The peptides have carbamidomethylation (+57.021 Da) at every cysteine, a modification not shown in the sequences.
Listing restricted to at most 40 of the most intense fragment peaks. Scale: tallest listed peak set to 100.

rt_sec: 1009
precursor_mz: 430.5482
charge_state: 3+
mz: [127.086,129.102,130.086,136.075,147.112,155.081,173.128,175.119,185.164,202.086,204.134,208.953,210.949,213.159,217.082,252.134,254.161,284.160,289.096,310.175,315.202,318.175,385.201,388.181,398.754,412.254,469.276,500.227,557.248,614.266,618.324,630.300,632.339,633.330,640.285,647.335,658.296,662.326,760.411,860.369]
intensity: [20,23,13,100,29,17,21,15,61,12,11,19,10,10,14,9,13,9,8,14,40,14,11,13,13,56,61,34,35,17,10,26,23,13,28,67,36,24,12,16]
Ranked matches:
  RPMDGTYGPPAK (prob. 0.99)
Error: -0.5 ppm
Matched intensity: 60%
Cleavages seen: 9 of 11
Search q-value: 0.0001
From protein: AT-rich interactive domain-containing protein 1A (ARID1A, O14497)
Organism: Homo sapiens
Observed mass: 1288.623 Da
Order taken from the database: R1-P2, P10-A11
Ions assigned: 127.086 is internal GP-CO | 129.102 is y1-H2O | 130.086 is y1-NH3 | 136.075 is Imm-Y | 147.112 is y1 | 155.081 is internal GP | 252.134 is internal GPP | 254.161 is b2 | 315.202 is y3 | 385.201 is b3 | 412.254 is y4 | 469.276 is y5 | 500.227 is b4 | 557.248 is b5 | 630.300 is a6 | 632.339 is y6 | 640.285 is b6-H2O | 658.296 is b6 | 860.369 is b8-H2O

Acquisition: Species sampled: Homo sapiens. Conditions of this sample: strain: Flp-In 293 T-REx; material: cells; genotype: BirA*-GR3KR SUMOylation-deficient glucocorticoid receptor (K277,293,703R), tetracycline-inducible; treatment: dexamethasone; time: 6 h; extract: Strep-Tactin biotin pull-down. The protease here was trypsin. Instrument and fragmentation method: LTQ Orbitrap Elite, HCD.